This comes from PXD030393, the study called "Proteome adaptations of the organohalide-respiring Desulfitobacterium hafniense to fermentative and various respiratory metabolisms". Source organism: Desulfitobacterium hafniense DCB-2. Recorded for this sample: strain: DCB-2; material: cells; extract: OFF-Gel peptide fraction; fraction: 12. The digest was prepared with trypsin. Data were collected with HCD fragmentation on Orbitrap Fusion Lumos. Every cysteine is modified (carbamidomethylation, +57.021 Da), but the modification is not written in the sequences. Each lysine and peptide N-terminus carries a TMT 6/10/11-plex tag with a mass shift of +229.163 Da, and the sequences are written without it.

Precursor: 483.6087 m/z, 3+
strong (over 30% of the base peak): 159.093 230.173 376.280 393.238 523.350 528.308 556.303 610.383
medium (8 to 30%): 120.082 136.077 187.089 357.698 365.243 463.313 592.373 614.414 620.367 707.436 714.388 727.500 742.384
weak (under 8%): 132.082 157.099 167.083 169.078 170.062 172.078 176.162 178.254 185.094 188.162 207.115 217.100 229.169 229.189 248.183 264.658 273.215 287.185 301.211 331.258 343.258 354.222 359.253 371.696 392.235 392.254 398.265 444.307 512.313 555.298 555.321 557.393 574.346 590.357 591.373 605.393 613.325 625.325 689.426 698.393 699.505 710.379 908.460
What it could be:
- YYWPSFK [secure, 99%]
Modifications: only the fixed ones
Formula: C68[13C]8H103N11[15N]2O15
Calculated monoisotopic mass: 1447.7906 Da
Share of listed intensity explained: 78%
Source protein: Uroporphyrinogen decarboxylase (URO-D) domain-containing protein (Dhaf_0721, B8FVZ9)
Position in protein: 260-266
Species: Desulfitobacterium hafniense
Neutral mass: 1447.804 Da
Order taken from the database: none
Labelled peaks:
376.28  y1
523.35  y2
610.38  y3
707.44  y4
354.22  y4++
393.24  b1
556.30  b2
742.38  b3
359.25  y1-NH3
592.37  y3-H2O
689.43  y4-H2O
908.46  b5-H2O
365.24  a1
528.31  a2
714.39  a3
157.10  internal PS-CO
167.08  internal PS-H2O
185.09  internal PS
120.08  Imm-F
136.08  Imm-Y
159.09  Imm-W
230.17  intact tag